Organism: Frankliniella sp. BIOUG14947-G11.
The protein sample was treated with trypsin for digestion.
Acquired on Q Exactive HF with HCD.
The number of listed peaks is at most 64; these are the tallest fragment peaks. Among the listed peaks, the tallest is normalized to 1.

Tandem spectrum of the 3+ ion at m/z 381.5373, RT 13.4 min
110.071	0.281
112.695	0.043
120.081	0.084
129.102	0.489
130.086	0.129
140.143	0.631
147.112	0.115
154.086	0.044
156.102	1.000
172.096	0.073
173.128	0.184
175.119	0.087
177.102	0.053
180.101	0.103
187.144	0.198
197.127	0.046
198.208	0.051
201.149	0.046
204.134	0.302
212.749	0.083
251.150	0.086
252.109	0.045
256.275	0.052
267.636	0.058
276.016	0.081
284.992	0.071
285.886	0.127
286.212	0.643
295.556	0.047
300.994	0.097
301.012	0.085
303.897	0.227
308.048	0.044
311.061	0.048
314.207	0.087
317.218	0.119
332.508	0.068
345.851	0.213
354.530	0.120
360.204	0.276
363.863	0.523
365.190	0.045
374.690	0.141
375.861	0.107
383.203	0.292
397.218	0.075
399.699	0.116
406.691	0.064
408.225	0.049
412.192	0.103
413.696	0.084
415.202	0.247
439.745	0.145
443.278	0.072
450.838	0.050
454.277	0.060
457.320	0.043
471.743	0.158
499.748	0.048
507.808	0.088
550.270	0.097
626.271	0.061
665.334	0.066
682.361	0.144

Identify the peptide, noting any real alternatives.
K(+72.02)LM(+15.99)NNHLGK
P(correct): 90%
Could also be: n/a

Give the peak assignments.
m/z 147.112: y1
m/z 204.134: y2
m/z 317.218: y3
m/z 454.277: y4
m/z 682.361: y6
m/z 415.202: y7^2
m/z 471.743: y8^2
m/z 314.207: b2
m/z 413.696: b6^2
m/z 129.102: y1-18
m/z 130.086: y1-17
m/z 665.334: y6-17
m/z 383.203: y7-64^2
m/z 406.691: y7-17^2
m/z 439.745: y8-64^2
m/z 173.128: a1
m/z 286.212: a2
m/z 360.204: precursor-64^3
m/z 375.861: precursor-17^3
m/z 365.190: internal-NHL
m/z 110.071: immonium H

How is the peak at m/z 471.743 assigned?
Ion y8^2 is the peak at m/z 471.743: the last 8 residues (LMNNHLGK), charge 2+.

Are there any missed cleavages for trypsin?
Count: 0.